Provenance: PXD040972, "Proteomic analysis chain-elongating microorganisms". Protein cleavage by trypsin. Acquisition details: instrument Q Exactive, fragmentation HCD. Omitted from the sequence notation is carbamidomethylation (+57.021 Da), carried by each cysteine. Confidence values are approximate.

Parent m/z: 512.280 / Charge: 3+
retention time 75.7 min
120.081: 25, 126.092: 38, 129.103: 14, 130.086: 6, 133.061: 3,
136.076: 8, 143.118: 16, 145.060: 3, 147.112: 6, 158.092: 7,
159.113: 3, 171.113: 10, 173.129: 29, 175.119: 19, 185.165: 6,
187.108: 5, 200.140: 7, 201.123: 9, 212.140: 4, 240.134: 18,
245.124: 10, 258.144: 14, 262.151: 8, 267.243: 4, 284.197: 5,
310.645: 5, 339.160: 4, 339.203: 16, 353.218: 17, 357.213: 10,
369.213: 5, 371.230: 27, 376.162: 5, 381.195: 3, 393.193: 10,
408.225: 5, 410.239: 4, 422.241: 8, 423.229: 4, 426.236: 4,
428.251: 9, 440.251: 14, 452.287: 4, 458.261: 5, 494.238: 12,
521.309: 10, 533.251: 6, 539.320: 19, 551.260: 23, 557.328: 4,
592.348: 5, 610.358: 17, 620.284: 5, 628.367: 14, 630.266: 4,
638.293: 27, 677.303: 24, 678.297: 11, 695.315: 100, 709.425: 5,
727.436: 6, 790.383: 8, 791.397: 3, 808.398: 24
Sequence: [Acetyl]-SIKSVAVLGSGTMSR (prob. 0.50) / SIK[Acetyl]SVAVLGSGTMSR (prob. 0.45)
Peak annotations (top candidate): 143.118 internal VA-CO | 145.060 internal GS | 158.092 y1-NH3 | 159.113 internal SV-CO | 171.113 internal VA | 175.119 y1 | 187.108 internal SV | 240.134 internal SVA-H2O | 245.124 y2-NH3 | 258.144 internal SVA | 262.151 y2 | 284.197 internal AVL | 310.645 y6-H2O++ | 353.218 b3-H2O | 357.213 internal SVAV | 371.230 b3 | 376.162 y3-NH3 | 393.193 y3 | 440.251 b4-H2O | 458.261 b4 | 494.238 y4 | 533.251 y5-H2O | 539.320 b5-H2O | 551.260 y5 | 557.328 b5 | 610.358 b6-H2O | 620.284 y6-H2O | 628.367 b6 | 638.293 y6 | 677.303 y7-H2O | 695.315 y7 | 709.425 b7-H2O | 727.436 b7 | 790.383 y8-H2O | 808.398 y8